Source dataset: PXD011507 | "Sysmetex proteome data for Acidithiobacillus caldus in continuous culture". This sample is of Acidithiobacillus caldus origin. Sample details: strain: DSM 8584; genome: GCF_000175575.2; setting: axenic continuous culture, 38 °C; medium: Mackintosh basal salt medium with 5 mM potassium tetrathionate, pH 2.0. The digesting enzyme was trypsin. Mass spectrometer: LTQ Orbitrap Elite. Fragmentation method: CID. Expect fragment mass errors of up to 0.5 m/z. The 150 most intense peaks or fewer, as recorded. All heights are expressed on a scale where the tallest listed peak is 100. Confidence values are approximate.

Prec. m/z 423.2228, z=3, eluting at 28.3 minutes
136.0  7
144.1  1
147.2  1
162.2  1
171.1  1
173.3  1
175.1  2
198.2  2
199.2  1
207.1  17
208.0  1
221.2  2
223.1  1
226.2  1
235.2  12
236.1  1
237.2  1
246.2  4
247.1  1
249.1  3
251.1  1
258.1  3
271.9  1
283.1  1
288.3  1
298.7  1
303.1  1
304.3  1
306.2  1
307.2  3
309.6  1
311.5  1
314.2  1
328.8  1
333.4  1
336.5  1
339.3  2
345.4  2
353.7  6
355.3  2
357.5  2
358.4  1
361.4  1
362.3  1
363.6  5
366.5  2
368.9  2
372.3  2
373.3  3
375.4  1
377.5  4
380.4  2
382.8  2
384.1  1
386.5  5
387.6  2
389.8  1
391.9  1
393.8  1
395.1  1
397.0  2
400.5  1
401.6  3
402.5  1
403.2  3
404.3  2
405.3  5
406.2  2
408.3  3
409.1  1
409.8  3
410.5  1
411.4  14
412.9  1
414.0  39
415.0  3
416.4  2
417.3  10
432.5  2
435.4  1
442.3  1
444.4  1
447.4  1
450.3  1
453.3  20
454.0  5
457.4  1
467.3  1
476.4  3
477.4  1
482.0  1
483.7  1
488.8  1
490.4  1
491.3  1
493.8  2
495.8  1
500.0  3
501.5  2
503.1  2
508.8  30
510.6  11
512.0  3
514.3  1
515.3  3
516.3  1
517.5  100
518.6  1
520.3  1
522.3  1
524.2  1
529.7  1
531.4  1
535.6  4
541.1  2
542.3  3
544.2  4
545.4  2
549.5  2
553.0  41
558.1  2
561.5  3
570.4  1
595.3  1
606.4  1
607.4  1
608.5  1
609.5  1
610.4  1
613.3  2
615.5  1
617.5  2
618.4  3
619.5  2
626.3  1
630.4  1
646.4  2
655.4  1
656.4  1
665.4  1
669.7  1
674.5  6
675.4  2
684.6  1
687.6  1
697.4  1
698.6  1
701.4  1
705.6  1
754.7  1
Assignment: YAQSLSSRPMK (prob. 0.98)
Mods: none
Elemental formula: C54H90N16O17S
Precursor mass error: +5.9 ppm
Bond coverage: 6 of 10
Protein match: 5-methyltetrahydropteroyltriglutamate--homocysteine methyltransferase (metE, A0A1E7YXM6)
Protein's organism: Acidithiobacillus caldus
Neutral mass: 1266.647 Da
Stretches of unproven order: L5-S6, S7-M10
Ions assigned: 517.5 is y9 2+; 553.0 is y10 2+; 453.3 is y8 2+; 207.1 is a2 or y5 3+; 235.2 is b2; 417.3 is p-H2O 3+; 618.4 is y5; 409.8 is y7 2+; 561.5 is b10 2+